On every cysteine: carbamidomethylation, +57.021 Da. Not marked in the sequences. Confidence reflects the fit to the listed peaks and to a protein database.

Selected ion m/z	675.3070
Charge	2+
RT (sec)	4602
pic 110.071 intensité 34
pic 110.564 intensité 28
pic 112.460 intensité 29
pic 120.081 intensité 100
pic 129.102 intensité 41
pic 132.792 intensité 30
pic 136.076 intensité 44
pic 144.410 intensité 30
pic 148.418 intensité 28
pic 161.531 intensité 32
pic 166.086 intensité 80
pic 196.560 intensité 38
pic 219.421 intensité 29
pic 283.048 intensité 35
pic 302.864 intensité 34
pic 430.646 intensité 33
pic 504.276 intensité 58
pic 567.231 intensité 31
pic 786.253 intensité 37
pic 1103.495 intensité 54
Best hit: VM[Oxidation]YSSFDDLTR
Certainty: 60%
Neutral mass: 1348.599 Da
Peaks accounted for: y4 (504.276), y9 (1103.495), imm. F (120.081), imm. Y (136.076)

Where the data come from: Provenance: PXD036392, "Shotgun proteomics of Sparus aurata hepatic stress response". The sample comes from Sparus aurata. Recorded for this sample: material: liver; trial: overcrowding; time: 54 days. The proteins were cleaved with trypsin. The peptides were measured on Q Exactive.